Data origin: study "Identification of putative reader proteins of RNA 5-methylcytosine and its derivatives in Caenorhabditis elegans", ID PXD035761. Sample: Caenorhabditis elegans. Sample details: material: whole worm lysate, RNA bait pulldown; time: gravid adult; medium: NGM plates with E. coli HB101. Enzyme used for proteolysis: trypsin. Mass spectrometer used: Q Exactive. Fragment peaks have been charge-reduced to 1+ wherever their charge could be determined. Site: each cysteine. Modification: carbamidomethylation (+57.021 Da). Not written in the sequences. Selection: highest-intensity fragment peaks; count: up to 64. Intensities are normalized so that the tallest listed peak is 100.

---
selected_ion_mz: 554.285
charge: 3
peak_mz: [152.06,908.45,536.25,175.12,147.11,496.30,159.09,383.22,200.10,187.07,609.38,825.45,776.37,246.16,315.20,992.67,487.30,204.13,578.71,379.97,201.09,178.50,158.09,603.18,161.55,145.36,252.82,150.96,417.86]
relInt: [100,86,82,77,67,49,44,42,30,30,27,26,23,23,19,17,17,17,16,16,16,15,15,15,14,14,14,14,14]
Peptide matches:
1) RYTDVSNTDLLHAR (0.99)
Elemental formula: C70H113N23O24
Theoretical neutral mass: 1659.8329 Da
Backbone bonds with an ion: 7 of 13
Taxon: Caenorhabditis elegans
Neutral mass: 1659.833 Da
Peak assignments: y1-NH3 = 158.09, y1 = 175.12, y2 = 246.16, y3 = 383.22, y4 = 496.30, b4 = 536.25, y5 = 609.38, y7 = 825.45